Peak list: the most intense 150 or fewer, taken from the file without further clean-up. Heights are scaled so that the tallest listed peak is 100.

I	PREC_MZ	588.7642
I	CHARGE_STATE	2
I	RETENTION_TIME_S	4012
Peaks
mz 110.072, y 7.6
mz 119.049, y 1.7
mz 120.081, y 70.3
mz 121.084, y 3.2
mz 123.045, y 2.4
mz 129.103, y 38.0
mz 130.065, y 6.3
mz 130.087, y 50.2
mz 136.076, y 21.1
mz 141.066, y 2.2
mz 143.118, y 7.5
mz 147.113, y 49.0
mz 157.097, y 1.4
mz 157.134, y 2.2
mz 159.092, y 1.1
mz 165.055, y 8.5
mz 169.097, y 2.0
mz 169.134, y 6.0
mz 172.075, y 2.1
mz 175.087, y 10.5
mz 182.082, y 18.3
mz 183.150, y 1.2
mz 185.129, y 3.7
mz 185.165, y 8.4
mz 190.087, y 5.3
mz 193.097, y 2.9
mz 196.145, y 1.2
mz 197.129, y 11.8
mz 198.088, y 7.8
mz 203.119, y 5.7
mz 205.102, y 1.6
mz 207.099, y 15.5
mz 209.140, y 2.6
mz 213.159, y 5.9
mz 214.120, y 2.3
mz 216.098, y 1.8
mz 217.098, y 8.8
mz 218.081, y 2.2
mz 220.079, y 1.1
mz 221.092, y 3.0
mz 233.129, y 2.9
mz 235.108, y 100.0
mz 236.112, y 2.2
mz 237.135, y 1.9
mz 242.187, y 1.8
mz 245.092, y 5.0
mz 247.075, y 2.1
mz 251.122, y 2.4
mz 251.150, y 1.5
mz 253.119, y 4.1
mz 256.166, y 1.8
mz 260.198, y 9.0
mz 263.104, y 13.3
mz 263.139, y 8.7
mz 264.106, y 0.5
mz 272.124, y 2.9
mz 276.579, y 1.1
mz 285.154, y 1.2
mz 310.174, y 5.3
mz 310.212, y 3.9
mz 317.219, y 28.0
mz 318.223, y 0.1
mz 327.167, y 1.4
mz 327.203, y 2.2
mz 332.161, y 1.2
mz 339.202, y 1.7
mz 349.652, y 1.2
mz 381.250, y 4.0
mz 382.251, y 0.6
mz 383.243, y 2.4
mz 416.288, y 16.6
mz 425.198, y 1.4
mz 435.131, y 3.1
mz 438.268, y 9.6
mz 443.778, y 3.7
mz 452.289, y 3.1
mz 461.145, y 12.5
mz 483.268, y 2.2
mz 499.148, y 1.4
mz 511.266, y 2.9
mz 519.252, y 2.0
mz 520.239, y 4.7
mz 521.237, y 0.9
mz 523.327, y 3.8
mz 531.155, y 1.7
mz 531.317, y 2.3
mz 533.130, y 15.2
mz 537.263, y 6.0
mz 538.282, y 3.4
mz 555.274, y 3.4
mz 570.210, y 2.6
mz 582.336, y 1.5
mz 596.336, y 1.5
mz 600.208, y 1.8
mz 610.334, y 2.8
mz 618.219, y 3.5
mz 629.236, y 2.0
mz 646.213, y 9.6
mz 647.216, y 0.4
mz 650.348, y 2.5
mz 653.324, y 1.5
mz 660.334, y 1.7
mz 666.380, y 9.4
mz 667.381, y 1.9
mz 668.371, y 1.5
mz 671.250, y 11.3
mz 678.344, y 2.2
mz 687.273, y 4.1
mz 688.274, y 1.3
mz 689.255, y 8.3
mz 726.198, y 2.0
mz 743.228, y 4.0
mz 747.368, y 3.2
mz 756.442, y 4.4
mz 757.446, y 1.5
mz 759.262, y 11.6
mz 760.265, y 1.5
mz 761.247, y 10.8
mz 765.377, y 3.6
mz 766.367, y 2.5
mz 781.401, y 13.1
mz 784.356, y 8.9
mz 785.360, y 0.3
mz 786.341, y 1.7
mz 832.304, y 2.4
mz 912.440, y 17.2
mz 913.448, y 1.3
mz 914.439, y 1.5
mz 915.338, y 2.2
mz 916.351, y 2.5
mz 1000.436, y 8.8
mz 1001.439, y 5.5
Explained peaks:
ion	m/z
y1	147.113
y2	260.198
y3	317.219
y4	416.288
y5	531.317
b2	263.104
b4	533.130
b5	646.213
b6	761.247
y1-H2O	129.103
y1-NH3	130.087
y2-H2O	242.187
y7-H2O	765.377
b2-H2O	245.092
b6-H2O	743.228
a2	235.108
a5	618.219
VG internal	157.097
DVG internal	272.124
MD[+23.9581]LD internal	499.148
imm F	120.081
imm F isotope	121.084
a2 isotope	236.112
b2 isotope	264.106
y3 isotope	318.223
b5 isotope	647.216
Putative peptide: DFMDLDVGLK and an aluminium ion in place of three protons (+23.958 Da), position not fixed by the fragments - good
Observed mass: 1175.514 Da

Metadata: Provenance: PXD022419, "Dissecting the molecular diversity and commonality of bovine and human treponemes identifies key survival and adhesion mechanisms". The sample: material: cell pellet. The protease used was trypsin. Tandem mass spectra were obtained on Q Exactive.